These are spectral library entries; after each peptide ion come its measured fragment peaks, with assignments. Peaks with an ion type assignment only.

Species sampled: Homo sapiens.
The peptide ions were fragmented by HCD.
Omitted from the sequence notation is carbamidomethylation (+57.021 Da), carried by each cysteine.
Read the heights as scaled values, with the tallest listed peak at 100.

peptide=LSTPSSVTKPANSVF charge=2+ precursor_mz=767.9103
1. 120.0812; 27 "imm(F)"
2. 157.0970; 16 "internal PS-CO"
3. 159.1129; 26 "internal SV-CO"
4. 166.0863; 35 "y1"
5. 169.0971; 17 "internal PA"
6. 183.1131; 37 "b2-H2O"
7. 185.0923; 31 "internal PS"
8. 187.1079; 18 "internal SV"
9. 199.1081; 17 "internal TP"
10. 201.1235; 19 "b2"
11. 230.1499; 24 "internal TK"
12. 254.1136; 32 "internal PSS-H2O"
13. 265.1544; 21 "y2"
14. 272.1235; 17 "internal PSS"
15. 283.1407; 53 "internal PAN"
16. 284.1616; 65 "b3-H2O"
17. 370.1738; 26 "internal PANS"
18. 469.2423; 38 "internal PANSV"
19. 472.2406; 25 "internal PSSVT"
20. 537.2687; 18 "y5"
21. 555.2781; 14 "b6-H2O"
22. 600.3356; 47 "internal PSSVTK"
23. 617.3290; 54 "y12++"
24. 634.3197; 100 "y6"
25. 658.8494; 50 "y13-H2O++"
26. 762.4127; 33 "y7"
27. 863.4623; 81 "y8"
28. 962.5301; 20 "y9"
29. 1049.5681; 48 "y10"
30. 1136.5958; 36 "y11"
31. 1233.6465; 86 "y12"
Match confidence: very high, 99%

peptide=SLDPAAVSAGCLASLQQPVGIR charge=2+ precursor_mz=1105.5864
1. 141.1025; 7 "internal PA-CO"
2. 169.0974; 16 "internal PA"
3. 173.1290; 6 "a2"
4. 175.1193; 32 "y1"
5. 201.1236; 9 "b2"
6. 240.1346; 41 "internal PAA"
7. 258.1454; 5 "internal AVS"
8. 284.1238; 12 "internal DPA"
9. 316.1503; 13 "b3"
10. 339.2031; 30 "internal PAAV"
11. 345.2252; 18 "y3"
12. 355.1618; 19 "internal DPAA"
13. 426.2351; 12 "internal PAAVS"
14. 466.2306; 6 "b5-H2O"
15. 484.2411; 15 "b5"
16. 537.2681; 11 "b6-H2O"
17. 541.3464; 66 "y5"
18. 555.2780; 41 "b6"
19. 636.3388; 6 "b7-H2O"
20. 654.3463; 44 "b7"
21. 669.4052; 23 "y6"
22. 741.3785; 8 "b8"
23. 794.4084; 5 "b9-H2O"
24. 797.4634; 27 "y7"
25. 812.4167; 7 "b9"
26. 910.5479; 14 "y8"
27. 948.0122; 11 "y19++"
28. 997.5808; 42 "y9"
29. 1068.6183; 34 "y10"
30. 1181.7024; 18 "y11"
31. 1341.7386; 14 "y12"
32. 1398.7572; 59 "y13"
33. 1469.7905; 32 "y14"
34. 1556.8228; 100 "y15"
35. 1655.8961; 28 "y16"
36. 1726.9308; 10 "y17"
Match confidence: very high, 99%